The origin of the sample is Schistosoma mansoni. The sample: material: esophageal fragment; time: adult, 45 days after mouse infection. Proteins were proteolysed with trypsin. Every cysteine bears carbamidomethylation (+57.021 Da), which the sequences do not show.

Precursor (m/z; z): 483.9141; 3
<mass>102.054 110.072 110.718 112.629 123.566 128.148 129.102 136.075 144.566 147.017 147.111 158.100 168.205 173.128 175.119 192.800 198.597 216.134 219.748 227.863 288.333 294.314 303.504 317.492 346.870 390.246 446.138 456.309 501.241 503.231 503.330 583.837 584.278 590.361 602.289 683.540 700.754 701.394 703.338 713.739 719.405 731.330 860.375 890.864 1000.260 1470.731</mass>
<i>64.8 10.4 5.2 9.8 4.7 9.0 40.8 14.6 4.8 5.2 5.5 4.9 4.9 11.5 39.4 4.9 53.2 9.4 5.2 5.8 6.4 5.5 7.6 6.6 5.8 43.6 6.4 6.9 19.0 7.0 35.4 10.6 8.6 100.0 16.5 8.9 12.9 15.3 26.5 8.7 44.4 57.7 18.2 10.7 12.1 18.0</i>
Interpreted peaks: 175.119: y1, 390.246: y3, 503.330: y4, 590.361: y5, 719.405: y6, 501.241: b5, 602.289: b6, 731.330: b7, 860.375: b8, 701.394: y6-H2O, 584.278: b6-H2O, 703.338: a7, 216.134: internal SK, 102.054: immonium E
Matches:
1) GRGTETEESLSKR: 99%
Formula: C57H100N20O24
Monoisotopic mass: 1448.7219 Da
Explained intensity: 60%
Bonds covered: 7 of 12
Source protein: guanylate kinase (A0A5K4F2K4)
Position in protein: 138-150
Species: Schistosoma mansoni
Residues the ladder does not order: G1-E5, S11-K12